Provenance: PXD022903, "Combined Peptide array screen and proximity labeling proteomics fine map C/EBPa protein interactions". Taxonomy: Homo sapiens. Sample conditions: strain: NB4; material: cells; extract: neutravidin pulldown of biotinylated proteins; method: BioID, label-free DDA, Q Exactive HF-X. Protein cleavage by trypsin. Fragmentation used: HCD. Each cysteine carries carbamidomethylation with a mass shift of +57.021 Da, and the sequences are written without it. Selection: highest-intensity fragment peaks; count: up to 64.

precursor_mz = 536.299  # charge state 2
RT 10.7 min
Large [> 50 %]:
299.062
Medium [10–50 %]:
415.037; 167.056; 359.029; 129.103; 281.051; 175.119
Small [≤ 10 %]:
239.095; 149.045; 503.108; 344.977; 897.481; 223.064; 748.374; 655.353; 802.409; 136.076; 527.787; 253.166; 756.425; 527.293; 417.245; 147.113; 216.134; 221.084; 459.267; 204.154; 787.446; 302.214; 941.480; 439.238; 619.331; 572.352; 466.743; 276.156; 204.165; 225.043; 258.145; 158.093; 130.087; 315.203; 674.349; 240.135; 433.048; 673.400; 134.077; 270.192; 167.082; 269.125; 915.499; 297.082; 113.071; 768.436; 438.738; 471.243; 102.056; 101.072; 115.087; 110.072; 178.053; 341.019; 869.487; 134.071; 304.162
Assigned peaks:
| m/z | ion |
|---|---|
| 175.12 | y1 +R |
| 304.16 | y2 +E |
| 417.25 | y3 +I |
| 674.35 | y5 +QE |
| 802.41 | y6 +Q |
| 270.19 | b2 +LR |
| 655.35 | b5 +QQE |
| 768.44 | b6 +I |
| 897.48 | b7 +E |
| 158.09 | y1-NH3 |
| 941.48 | y7-NH3 |
| 471.24 | y7-NH3++ |
| 253.17 | b2-NH3 |
| 869.49 | a7 |
| 527.29 | precursor-H2O++ |
| 527.79 | precursor-NH3++ |
| 101.07 | Q immonium |
| 102.06 | E immonium |
ID: LRQQEIER, probability 0.90
Mods: none
Monoisotopic mass: 1070.5833 Da
Matched intensity: 15%
Source protein: Protein Red (IK, Q13123)
Location: 84-91
Organism: Homo sapiens
Measured neutral mass: 1070.583 Da